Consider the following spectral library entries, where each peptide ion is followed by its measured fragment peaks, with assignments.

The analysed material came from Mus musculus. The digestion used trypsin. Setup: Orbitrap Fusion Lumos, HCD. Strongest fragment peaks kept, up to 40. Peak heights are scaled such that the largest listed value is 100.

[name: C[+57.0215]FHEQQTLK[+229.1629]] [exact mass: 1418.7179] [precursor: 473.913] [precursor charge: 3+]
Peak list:
133.06, 17
136.08, 11
141.10, 7
169.10, 6
227.07, 8
230.08, 5
230.17, 29 "intact tag"
244.09, 28
251.66, 5
253.17, 8
267.11, 8 "internal HE"
270.19, 8
280.11, 8 "a2"
284.12, 15
285.13, 6 "internal FH"
351.64, 5 "b5++"
376.28, 100 "y1"
427.15, 5 "b3-H2O"
428.14, 5
433.26, 17
433.30, 15
445.17, 20 "b3"
463.31, 27
489.36, 47 "y2"
490.32, 19
546.38, 8
559.34, 7
574.21, 15 "b4"
590.41, 17 "y3"
591.23, 6
591.31, 11
592.35, 5
679.38, 5
683.44, 5
702.27, 13 "b5"
719.29, 5
720.35, 5
741.40, 7
835.38, 6
906.42, 8
Estimated confidence: 99%

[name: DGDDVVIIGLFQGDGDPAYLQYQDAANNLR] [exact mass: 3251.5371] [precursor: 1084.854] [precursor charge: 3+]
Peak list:
120.08, 42 "immonium F"
136.08, 33 "immonium Y"
141.10, 18 "internal PA-CO"
169.10, 24 "internal PA"
175.12, 31 "y1"
178.20, 59
178.21, 43
276.13, 22 "internal FQ"
284.20, 15 "internal IIG"
288.08, 26 "b3"
314.17, 14 "internal DVV"
332.16, 31 "internal PAY"
385.10, 13 "b4-H2O"
387.15, 22 "internal GDDV"
402.25, 16 "y3"
403.11, 57 "b4"
455.15, 18
456.14, 16
456.17, 14
457.16, 26
473.16, 15
474.18, 32 "a5"
484.17, 15 "b5-H2O"
502.18, 65 "b5"
516.29, 23 "y4"
583.24, 16 "b6-H2O"
587.33, 35 "y5"
601.25, 47 "b6"
658.36, 98 "y6"
714.33, 22 "b7"
773.39, 57 "y7"
884.43, 22 "b9"
901.45, 73 "y8"
1064.51, 100 "y9"
1174.56, 15 "y10-H2O"
1175.55, 33 "y10-NH3"
1192.57, 86 "y10"
1305.65, 77 "y11"
1468.72, 39 "y12"
1636.81, 80 "y14"
Estimated confidence: 99%